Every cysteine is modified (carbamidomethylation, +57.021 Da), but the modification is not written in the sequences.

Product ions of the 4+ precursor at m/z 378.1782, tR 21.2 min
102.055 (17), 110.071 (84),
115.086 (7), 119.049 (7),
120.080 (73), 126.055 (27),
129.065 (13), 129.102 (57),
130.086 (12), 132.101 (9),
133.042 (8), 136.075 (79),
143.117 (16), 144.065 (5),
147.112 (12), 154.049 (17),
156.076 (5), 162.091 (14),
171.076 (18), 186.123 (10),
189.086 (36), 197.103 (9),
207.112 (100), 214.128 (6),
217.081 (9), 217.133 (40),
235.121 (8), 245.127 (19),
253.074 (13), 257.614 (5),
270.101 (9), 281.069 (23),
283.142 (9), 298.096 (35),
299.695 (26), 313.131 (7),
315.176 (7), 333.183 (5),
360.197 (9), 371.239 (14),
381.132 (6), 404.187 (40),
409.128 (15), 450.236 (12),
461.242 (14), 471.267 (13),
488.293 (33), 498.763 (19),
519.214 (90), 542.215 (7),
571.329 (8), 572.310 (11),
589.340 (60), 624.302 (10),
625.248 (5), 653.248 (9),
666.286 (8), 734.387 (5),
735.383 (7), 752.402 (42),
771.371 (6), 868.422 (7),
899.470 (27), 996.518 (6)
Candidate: SECHPFYTGRQK (high)
Chemical formula: C65H96N20O20S
Cleavages seen: 7 of 11
Protein: Large ribosomal subunit protein bL31 (rpmE, Q03223)
Location: 37-48
Observed mass: 1508.684 Da
Residues the ladder does not order: S1-E2, C3-H4, G9-Q11
Ion assignments:
y1 +K	147.112
y4 +GRQ	488.293
y5 +T	589.340
y6 +Y	752.402
y7 +F	899.470
y7^2+	450.236
y8 +P	996.518
y8^2+	498.763
b2 +SE	217.081
y1-H2O	129.102
y1-NH3	130.086
y4-NH3	471.267
y5-H2O	571.329
y5-NH3	572.310
y6-H2O	734.387
a2	189.086
int(GR)	214.128
int(PF-CO)	217.133
int(PF)	245.127
int(CH-CO)	270.101
int(CH)	298.096
int(TGR)	315.176
int(CHPF)	542.215
immonium E	102.055
immonium H	110.071
immonium F	120.080
immonium C(cam)	133.042
immonium Y	136.075

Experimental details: Organism of origin: Bacillus subtilis subsp. subtilis str. 168. Sample details: strain: 168 trp+; material: cells (intracellular proteins); extract: Lys-C digest; method: Q Exactive, HCD. Ion dissociation was performed by HCD.